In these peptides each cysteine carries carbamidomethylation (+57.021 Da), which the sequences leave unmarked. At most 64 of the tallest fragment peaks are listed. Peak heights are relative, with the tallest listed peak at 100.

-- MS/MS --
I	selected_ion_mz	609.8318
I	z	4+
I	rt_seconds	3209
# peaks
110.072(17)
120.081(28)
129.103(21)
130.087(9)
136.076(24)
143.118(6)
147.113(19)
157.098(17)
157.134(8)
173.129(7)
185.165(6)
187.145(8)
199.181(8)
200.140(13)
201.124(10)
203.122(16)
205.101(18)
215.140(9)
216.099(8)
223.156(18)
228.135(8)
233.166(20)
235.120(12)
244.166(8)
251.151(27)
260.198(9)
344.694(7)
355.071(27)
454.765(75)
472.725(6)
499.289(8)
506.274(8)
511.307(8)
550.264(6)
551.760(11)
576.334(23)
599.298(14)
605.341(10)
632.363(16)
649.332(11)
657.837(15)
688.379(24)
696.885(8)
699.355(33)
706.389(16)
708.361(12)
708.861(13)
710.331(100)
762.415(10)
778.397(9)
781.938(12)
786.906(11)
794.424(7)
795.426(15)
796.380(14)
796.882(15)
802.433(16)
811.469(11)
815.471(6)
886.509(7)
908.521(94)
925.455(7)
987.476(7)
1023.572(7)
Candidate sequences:
- HICALDPHASIVTLPSDHLVLK, almost certain
Modifications: only the fixed ones | Formula: C109H178N30O31S | Calculated monoisotopic mass: 2435.2995 Da | Precursor mass error: -0.6 ppm | Cleavages seen: 11 of 21 | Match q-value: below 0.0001 | Order not fixed by the main ion series: H1-I2, C3-D6, A9-S10, I11-V12, S16-V20
Assigned peaks: y1 = 147.11; y2 = 260.20; y7 = 811.47; y8 = 908.52; y8++ = 454.77; y9++ = 511.31; y15++ = 815.47; y16+++ = 576.33; b2 = 251.15; b6 = 710.33; b8++ = 472.73; b10++ = 551.76; b12++ = 657.84; b13++ = 708.36; y1-H2O = 129.10; y1-NH3 = 130.09; b11-H2O++ = 599.30; b13-H2O++ = 699.36; a2 = 223.16; internal-SI-CO = 173.13; internal-TL-CO = 187.15; internal-SI = 201.12; internal-TL = 215.14; internal-PH = 235.12; internal-PHASI = 506.27; internal-PSDHL = 550.26; internal-PHASIV = 605.34; internal-PSDHLV = 649.33; imm. H = 110.07; b13++ isotope = 708.86

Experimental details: Sample conditions: organism: mouse cecal microbiota; treatment: 100% U-13C glucose labelling; medium: deoxygenated M9 medium with 0.3 g/L sodium thioglycolate; setting: anaerobic incubation. For digestion, trypsin was used. The peptide ions were fragmented by HCD; the mass spectrometer was Orbitrap Fusion Lumos.